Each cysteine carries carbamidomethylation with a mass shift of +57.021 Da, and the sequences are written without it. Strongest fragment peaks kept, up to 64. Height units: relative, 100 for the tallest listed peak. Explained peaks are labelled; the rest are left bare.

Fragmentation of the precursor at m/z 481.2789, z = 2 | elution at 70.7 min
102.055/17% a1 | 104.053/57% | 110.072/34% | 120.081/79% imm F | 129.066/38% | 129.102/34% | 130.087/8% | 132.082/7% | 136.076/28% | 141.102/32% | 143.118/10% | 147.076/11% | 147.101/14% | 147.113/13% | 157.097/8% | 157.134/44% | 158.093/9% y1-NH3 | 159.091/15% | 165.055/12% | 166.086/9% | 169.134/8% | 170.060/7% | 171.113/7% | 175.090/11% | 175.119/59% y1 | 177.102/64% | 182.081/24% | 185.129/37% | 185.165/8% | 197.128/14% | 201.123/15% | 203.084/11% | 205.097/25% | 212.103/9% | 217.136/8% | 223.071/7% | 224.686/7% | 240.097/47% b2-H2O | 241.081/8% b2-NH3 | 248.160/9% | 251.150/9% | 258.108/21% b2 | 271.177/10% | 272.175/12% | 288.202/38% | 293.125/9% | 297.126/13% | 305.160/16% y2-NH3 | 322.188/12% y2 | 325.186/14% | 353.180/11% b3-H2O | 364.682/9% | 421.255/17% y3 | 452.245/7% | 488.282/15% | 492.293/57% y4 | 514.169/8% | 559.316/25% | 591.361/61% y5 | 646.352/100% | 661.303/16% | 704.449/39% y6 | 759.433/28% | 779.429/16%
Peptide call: EQIVAVFR (confident, 99%)
PTMs: none
Molecular formula: C44H72N12O12
Matched intensity: 32%
Backbone bonds with an ion: 6 of 7
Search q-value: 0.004
Protein: Uncharacterized protein (CHLRE_03g204241v5, A0A2K3DZP0)
Location: 475-482
Residues the ladder does not order: E1-Q2

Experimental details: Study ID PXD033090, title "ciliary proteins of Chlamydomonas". The sample analysed here came from Chlamydomonas reinhardtii. Recorded for this sample: strain: 21gr (CC-1690, mt+); genotype: wild type; material: cilia. Enzyme: trypsin. Instrument used: Q Exactive HF. Fragmentation used: HCD.